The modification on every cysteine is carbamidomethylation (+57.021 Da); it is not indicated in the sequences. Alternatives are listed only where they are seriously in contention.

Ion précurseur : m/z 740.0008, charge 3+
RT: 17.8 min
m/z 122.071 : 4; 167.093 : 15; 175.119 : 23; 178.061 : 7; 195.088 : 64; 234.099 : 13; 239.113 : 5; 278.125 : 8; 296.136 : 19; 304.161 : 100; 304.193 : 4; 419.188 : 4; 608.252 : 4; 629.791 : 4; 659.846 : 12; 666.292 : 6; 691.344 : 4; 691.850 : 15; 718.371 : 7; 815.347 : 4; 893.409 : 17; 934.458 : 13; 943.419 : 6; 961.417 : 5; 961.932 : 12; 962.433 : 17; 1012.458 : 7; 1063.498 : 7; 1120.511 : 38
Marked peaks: a2 = 167.09 | y1 = 175.12 | b2 = 195.09 | int(HT) = 239.11 | b3-18 = 278.13 | b3 = 296.14 | y2 = 304.16 | y3 = 419.19 | y6 = 718.37 | b9-18 = 815.35 | y17^2 = 893.41 | y8 = 934.46 | b10-18 = 943.42 | b10 = 961.42 | y18^2 = 961.93 | y18^2 isotope = 962.43 | y19^2 = 1012.46 | y9 = 1063.50 | y10 = 1120.51
Putative peptide: GHTHGQAGSQHGESESIVDER
Probability: 99%
Competing matches: none close
PTMs: none
Formula: C88H136N32O36
Monoisotopic mass: 2216.9795 Da
Error: +0.5 ppm
Bonds covered: 11 of 20
From protein: Filaggrin-2 (FLG2, Q5D862)
Observed mass: 2216.981 Da
Order not shown by the fragments: G1-H2, G5-Q10, S14-E15, S16-V18

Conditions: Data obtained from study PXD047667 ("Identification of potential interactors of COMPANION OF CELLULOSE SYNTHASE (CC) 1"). Sample from Arabidopsis thaliana. Immunoprecipitation-mass spectrometry to identify proteins interacting with COMPANION OF CELLULOSE SYNTHASE 1 (CC1), a cellulose synthase complex component that maintains cellulose synthesis under salt stress. GFP-CC1 expressed in the cc1cc2 double mutant was pulled down with anti-GFP beads, with the plasma membrane marker GFP-Lti6b as negative control. The sample: material: seedlings; time: 10 days growth; medium: liquid half-strength Murashige and Skoog with 1% sucrose; extract: microsomal fraction, anti-GFP immunoprecipitation. Peptides were generated by digestion with trypsin. Spectra from Q Exactive HF, fragmentation method HCD.